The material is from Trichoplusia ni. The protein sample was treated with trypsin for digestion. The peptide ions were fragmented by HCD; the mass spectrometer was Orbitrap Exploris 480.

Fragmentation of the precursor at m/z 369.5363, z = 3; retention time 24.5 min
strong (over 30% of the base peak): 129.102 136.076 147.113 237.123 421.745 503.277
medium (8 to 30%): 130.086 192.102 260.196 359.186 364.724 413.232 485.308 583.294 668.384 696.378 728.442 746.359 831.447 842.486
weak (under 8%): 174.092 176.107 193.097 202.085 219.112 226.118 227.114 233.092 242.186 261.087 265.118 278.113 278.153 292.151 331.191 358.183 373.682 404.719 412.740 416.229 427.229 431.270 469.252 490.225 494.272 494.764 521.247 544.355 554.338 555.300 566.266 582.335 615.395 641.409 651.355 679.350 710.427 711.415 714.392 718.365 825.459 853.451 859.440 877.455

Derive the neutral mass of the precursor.
In daltons, 1105.587, from (m/z − 1.00728) × 3.

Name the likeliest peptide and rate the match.
1. TYNSRPQLK - near certain

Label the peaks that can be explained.
237.123 [a2], 136.076 [immonium Y], 421.745 [y7++], 147.113 [y1], 503.277 [y8++], 129.102 [y1-H2O], 130.086 [y1-NH3], 728.442 [y6], 842.486 [y7], 364.724 [y6++], 413.232 [y7-NH3++], 485.308 [y4], 260.196 [y2], 226.118 [internal PQ], 358.183 [internal NSR], 494.764 [y8-NH3++], 825.459 [y7-NH3], 641.409 [y5], 521.247 [internal YNSR], 265.118 [b2], 278.113 [internal YN], 711.415 [y6-NH3], 469.252 [internal SRPQ], 412.740 [y7-H2O++], 710.427 [y6-H2O], 494.272 [y8-H2O++], 242.186 [y2-H2O]

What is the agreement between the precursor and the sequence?
With a calculated m/z of 369.5366, the error comes to -0.8 ppm.

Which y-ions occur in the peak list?
y1, y2, y4, y5, y6, y7 and y8.